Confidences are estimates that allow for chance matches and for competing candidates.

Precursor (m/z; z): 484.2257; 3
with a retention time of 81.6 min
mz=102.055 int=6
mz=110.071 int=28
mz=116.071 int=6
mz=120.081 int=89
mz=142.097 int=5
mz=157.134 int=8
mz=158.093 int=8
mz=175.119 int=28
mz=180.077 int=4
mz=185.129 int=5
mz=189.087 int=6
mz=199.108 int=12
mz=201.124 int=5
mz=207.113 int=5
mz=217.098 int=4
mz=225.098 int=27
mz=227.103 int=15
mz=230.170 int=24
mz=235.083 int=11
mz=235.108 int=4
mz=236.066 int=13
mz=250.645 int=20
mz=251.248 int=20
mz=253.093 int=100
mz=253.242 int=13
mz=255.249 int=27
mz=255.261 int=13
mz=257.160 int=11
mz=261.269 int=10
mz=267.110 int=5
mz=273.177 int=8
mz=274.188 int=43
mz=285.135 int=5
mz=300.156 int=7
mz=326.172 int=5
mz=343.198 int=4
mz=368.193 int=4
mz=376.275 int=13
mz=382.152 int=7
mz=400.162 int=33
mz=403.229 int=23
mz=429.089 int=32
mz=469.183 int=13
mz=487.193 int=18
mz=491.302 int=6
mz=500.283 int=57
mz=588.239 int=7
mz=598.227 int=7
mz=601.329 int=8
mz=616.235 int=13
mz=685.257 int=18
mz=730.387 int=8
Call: DHFSESFTPEVR (0.99)
Chemical formula: C64H91N17O22
Matched intensity: 73%
Taxon: Cyprinodon variegatus
Peak labels:
imm. E	102.055
imm. H	110.071
imm. F	120.081
y1-NH3	158.093
y1	175.119
internal TP	199.108
internal FS-CO	207.113
internal FS-H2O	217.098
a2	225.098
internal PE	227.103
b2-H2O	235.083
internal FS	235.108
y4++	250.645
b2	253.093
y2-NH3	257.160
y2	274.188
internal HF	285.135
internal PEV	326.172
b3-H2O	382.152
b3	400.162
y3	403.229
b4-H2O	469.183
b4	487.193
y4	500.283
a5	588.239
b5-H2O	598.227
y5	601.329
b5	616.235
b6-H2O	685.257
y6-H2O	730.387

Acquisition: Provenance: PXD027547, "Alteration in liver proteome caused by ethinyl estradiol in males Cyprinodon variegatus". organism=Cyprinodon variegatus. Liver proteins extracted in urea/thiourea/CHAPS by sonication, acetone precipitated, trypsin digested, TMT10-plex labelled, pooled, high-pH reversed-phase fractionated into 8 fractions; nanoLC (EASY-nLC) ESI-MS/MS on LTQ Orbitrap Elite. Digestion: trypsin. Acquisition instrument: LTQ Orbitrap Elite.